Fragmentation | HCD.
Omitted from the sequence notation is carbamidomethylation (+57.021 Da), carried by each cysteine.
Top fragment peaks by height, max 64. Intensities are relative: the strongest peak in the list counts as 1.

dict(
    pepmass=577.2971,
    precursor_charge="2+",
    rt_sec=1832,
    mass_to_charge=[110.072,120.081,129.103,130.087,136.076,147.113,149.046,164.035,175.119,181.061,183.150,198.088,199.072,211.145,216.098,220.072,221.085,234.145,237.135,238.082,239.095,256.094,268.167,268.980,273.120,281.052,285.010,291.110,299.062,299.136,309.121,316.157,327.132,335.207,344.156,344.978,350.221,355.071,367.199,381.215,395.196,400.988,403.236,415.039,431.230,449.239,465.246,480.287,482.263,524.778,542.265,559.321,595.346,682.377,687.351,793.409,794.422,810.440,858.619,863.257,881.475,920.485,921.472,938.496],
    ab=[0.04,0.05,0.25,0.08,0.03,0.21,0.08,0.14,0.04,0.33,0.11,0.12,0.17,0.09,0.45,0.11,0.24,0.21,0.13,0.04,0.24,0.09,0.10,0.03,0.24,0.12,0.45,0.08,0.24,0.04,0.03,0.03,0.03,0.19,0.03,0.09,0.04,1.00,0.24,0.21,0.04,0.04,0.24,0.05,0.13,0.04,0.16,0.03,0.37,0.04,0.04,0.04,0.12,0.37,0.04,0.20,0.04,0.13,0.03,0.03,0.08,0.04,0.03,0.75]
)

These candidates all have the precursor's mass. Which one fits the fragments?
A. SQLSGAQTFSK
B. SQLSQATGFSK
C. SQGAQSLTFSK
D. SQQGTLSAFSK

Pick C, SQGAQSLTFSK. Ion types: b and y; matched: 6 for A, 5 for B, 12 for C and 7 for D.

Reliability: 99%
Peak assignments:
120.081: F immonium
129.103: y1-H2O
130.087: y1-NH3
147.113: y1
198.088: b2-H2O
199.072: b2-NH3
216.098: b2
234.145: y2
256.094: b3-NH3
273.120: b3
327.132: b4-NH3
344.156: b4
381.215: y3
449.239: int(SLTF)
482.263: y4
524.778: y10-H2O 2+
595.346: y5
682.377: y6
793.409: y7-NH3
810.440: y7
881.475: y8
920.485: y9-H2O
921.472: y9-NH3
938.496: y9